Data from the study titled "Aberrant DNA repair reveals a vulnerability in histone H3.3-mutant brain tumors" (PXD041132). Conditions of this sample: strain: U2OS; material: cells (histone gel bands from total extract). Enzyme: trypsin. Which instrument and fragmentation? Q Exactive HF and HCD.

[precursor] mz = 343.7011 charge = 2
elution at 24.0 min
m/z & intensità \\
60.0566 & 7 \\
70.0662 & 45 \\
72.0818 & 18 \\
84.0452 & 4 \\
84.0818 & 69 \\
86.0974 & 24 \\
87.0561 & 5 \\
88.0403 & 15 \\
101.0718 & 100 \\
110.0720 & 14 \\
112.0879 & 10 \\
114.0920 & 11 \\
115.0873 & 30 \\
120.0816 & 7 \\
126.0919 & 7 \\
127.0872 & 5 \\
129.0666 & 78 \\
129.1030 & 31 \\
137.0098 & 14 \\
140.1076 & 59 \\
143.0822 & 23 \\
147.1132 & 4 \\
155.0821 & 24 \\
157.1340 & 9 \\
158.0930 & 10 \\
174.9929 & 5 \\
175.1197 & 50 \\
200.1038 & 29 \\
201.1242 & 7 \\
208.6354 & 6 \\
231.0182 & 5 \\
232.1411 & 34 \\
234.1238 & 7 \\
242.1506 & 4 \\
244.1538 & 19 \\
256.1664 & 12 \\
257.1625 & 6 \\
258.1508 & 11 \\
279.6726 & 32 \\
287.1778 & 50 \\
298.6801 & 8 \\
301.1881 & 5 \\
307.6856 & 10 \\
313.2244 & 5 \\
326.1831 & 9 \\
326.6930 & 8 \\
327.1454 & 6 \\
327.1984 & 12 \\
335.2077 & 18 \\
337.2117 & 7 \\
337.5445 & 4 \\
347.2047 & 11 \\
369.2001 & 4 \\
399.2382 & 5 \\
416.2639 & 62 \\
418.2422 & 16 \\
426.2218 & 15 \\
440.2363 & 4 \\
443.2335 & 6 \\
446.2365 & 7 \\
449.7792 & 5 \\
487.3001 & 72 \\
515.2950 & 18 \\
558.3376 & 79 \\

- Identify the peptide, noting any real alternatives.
  GAAAK[+56.0262]GR
Assignment confidence: 0.90
Alternative assignments: n/a

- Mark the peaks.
  y1 at 175.1197; y2 at 232.1411; y3 at 416.2639; y4 at 487.3001; y4^2 at 244.1538; y5 at 558.3376; y5^2 at 279.6726; b2 at 129.0666; b3 at 200.1038; y1-NH3 at 158.0930; y3-NH3 at 399.2382; a2 at 101.0718; internal-AA-CO at 115.0873; internal-AA at 143.0822; internal-K[+56.0262]G at 242.1506; internal-AK[+56.0262] at 256.1664; imm. R-NH3 at 112.0879

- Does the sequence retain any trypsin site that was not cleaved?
  No, none.

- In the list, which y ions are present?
  y1, y2, y3, y4 and y5.

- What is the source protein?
  Polymerase delta-interacting protein 3 (POLDIP3, Q9BY77), residues 14 to 20.

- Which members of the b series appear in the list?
  b2 and b3.